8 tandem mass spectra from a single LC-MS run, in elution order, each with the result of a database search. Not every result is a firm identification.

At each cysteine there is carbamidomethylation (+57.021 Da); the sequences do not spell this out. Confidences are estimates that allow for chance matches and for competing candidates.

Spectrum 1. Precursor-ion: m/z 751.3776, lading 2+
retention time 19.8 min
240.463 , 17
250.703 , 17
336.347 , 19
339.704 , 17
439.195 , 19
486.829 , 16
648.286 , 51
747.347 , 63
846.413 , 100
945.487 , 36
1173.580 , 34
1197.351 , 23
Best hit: ISQNNVVVNEEEK
Est. probability: 90%
Competing matches: none close
Mods: none | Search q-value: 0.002
Assigned peaks:
648.286,y5
747.347,y6
846.413,y7
945.487,y8
1173.580,y10

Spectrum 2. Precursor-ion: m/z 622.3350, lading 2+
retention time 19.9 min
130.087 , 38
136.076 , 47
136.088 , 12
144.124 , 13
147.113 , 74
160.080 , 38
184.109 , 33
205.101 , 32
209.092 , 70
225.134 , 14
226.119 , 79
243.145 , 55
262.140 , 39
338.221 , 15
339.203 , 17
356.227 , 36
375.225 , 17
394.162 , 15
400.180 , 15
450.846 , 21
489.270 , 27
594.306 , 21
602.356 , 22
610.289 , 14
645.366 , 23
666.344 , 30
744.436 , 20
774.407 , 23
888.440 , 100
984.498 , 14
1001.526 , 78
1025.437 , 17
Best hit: NKINGDINIDK
Est. probability: 99%
Competing matches: none close
Mods: none | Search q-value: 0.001
Assigned peaks:
130.087,y1-NH3
147.113,y1
225.134,b2-H2O
226.119,b2-NH3
243.145,b2
262.140,y2
338.221,b3-H2O
339.203,b3-NH3
356.227,b3
375.225,y3
400.180,int(INGD)
489.270,y4
602.356,y5
774.407,y7
888.440,y8
984.498,y9-NH3
1001.526,y9

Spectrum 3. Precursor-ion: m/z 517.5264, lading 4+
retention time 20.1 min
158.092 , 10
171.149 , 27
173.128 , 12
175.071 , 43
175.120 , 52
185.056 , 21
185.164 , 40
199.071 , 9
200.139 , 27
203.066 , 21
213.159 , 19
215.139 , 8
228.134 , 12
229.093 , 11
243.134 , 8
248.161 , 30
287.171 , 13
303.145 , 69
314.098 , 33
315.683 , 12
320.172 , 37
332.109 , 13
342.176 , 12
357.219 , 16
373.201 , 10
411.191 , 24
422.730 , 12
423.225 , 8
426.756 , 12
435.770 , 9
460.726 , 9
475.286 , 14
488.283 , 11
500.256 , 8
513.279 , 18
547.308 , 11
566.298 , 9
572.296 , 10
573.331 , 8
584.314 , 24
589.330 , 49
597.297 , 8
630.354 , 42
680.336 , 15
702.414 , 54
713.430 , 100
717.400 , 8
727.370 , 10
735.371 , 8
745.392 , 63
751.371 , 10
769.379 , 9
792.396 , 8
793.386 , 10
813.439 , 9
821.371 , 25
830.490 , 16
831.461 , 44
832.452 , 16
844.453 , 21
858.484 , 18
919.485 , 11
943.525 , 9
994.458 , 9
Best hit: TTVHASTANQLVVDGPSKGGK
Est. probability: 90%
Competing matches: none close
Mods: none | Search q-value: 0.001
Assigned peaks:
287.171,y6++
315.683,y7++
373.201,y8++
422.730,y9++
513.279,parent-NH3++++
573.331,y6
584.314,y12-NH3++
597.297,b6
630.354,y7
680.336,b7-H2O
727.370,y8-H2O
745.392,y8
751.371,b8-H2O
769.379,b8
844.453,y9
943.525,y10
994.458,b10-NH3

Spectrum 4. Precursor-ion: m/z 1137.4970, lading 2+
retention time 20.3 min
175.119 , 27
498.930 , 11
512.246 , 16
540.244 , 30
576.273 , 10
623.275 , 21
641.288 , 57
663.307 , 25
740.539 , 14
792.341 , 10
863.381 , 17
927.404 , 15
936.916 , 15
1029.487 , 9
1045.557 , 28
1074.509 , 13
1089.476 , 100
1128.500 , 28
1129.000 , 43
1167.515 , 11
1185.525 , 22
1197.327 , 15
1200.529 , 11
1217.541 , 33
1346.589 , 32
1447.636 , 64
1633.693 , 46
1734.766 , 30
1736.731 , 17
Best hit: SVSEHTWTEQPEAESSQADR
Est. probability: 99%
Competing matches: none close
Mods: none | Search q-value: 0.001
Assigned peaks:
175.119,y1
512.246,a5
540.244,b5
576.273,y5
623.275,b6-H2O
641.288,b6
663.307,y6
792.341,y7
863.381,y8
927.404,y16-H2O++
1089.476,y10
1128.500,parent-H2O++
1129.000,parent-NH3++
1167.515,b10-H2O
1185.525,b10
1200.529,y11-NH3
1217.541,y11
1346.589,y12
1447.636,y13
1633.693,y14
1734.766,y15

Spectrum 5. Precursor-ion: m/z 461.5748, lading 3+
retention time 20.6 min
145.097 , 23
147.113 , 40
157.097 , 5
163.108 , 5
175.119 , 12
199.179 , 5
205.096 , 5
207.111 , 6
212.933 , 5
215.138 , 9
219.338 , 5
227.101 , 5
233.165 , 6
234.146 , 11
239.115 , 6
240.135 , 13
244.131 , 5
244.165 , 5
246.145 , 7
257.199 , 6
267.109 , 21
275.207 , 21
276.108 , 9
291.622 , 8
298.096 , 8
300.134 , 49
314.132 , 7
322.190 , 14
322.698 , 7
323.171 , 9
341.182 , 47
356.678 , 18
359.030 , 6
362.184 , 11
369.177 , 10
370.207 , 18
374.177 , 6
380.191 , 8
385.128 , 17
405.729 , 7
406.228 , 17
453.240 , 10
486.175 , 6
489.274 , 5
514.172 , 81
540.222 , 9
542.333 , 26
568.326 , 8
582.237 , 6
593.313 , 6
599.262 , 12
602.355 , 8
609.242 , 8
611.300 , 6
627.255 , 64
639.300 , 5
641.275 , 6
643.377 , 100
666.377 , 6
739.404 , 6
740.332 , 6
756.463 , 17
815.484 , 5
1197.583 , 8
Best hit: SCHELITD[Dehydrated]GLKK
Est. probability: 85%
Competing matches: none close
Mods: dehydration on D8 | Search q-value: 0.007
Assigned peaks:
147.113,y1
215.138,int(IT)
239.115,int(HE-CO)
257.199,y2-H2O
267.109,int(HE)
275.207,y2
298.096,int(CH)
314.132,b5++
322.190,y6++
362.184,int(HEL-H2O)
369.177,int(ITD[Dehydrated]G)
380.191,int(HEL)
385.128,b3
486.175,a4
514.172,b4
540.222,int(CHEL)
542.333,y5
568.326,y10++
599.262,a5
609.242,b5-H2O
627.255,b5
643.377,y6
740.332,b6
756.463,y7

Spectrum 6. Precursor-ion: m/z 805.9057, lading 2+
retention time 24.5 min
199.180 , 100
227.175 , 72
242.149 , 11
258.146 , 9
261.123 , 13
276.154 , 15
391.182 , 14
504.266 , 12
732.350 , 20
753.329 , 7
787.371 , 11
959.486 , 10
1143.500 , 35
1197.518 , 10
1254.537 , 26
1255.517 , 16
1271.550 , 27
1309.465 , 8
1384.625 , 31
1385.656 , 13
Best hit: IIIQD[Dehydrated]GQENNLDEK
Est. probability: 70%
Competing matches: IIIQDGQE[Dehydrated]NNLDEK [15%]
The site of the modification is ambiguous.
Assigned peaks under the best match:
199.180,a2
227.175,b2
242.149,int(IQ)
258.146,y2-H2O
276.154,y2
391.182,y3
504.266,y4
732.350,y6
1143.500,y10
1271.550,y11
1384.625,y12

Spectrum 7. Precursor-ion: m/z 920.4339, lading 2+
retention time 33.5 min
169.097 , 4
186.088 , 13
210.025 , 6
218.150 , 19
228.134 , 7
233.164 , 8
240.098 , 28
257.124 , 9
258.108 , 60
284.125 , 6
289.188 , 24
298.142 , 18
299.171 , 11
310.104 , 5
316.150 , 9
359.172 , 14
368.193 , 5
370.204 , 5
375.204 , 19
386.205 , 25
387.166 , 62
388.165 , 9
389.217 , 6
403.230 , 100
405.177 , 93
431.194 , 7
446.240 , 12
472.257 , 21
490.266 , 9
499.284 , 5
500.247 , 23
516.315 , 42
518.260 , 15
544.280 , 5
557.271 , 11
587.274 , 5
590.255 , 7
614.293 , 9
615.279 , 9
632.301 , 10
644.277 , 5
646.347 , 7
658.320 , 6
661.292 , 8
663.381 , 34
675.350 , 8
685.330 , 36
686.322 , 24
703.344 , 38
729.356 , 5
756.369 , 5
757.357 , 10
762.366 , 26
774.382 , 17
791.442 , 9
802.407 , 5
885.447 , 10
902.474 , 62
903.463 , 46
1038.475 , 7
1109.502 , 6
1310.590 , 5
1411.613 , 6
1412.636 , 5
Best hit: VSEITNSAFEPANMMAK
Est. probability: 90%
Competing matches: none close
Mods: none | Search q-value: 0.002
Assigned peaks:
169.097,b2-H2O
218.150,y2
298.142,b3-H2O
316.150,b3
762.366,y7
1038.475,y9
1310.590,y12

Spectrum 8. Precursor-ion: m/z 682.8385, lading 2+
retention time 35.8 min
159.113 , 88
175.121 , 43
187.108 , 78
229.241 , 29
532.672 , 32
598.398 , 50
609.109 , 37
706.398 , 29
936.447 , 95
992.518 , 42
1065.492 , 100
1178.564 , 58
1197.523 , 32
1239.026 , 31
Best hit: SVIEDDW[Dioxidation]SLIR
Est. probability: 85%
Competing matches: none close
Mods: dioxidation on W7 | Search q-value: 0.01
Assigned peaks:
159.113,a2
175.121,y1
187.108,b2
706.398,y5
936.447,y7
1065.492,y8
1178.564,y9

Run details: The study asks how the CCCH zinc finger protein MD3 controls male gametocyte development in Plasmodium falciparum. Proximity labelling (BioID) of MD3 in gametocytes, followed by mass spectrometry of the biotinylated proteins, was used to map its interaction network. The sample: organism: Plasmodium falciparum. Proteolysis: trypsin. Precursor fragmentation: HCD.